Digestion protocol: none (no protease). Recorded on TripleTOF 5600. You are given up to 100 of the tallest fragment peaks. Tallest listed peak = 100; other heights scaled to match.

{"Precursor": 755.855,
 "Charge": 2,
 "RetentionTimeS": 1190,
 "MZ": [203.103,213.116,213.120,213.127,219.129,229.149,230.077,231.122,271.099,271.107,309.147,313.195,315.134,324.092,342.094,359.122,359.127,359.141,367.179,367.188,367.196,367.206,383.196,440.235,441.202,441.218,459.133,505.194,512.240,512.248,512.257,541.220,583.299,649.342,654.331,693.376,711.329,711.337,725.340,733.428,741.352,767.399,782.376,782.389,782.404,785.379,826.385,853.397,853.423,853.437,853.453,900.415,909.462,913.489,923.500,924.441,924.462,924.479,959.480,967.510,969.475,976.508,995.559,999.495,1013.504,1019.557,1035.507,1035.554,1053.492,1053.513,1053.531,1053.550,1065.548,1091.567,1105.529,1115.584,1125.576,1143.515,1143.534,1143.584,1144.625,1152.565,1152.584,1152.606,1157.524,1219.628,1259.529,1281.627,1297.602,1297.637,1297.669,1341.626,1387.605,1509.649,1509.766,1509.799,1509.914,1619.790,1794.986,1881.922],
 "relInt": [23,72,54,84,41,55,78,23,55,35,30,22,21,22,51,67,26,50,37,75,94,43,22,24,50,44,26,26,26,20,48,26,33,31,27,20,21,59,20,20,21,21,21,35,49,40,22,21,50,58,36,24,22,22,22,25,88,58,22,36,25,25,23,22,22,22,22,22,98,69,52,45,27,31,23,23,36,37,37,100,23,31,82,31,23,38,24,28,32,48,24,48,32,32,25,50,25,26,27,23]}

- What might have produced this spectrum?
  NDEVEAAAQAAGIHD - secure, 99%

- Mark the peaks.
  y2 +HD (271.107), y4 +GI (441.202), y5 +A (512.248), y6 +A (583.299), y7 +Q (711.337), y8 +A (782.376), y9 +A (853.423), y10 +A (924.462), y11 +E (1053.492), y12 +V (1152.565), y13 +E (1281.627), b2 +ND (230.077), b3 +E (359.122), y11-18 (1035.507), b3-17 (342.094)

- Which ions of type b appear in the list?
  b2 and b3.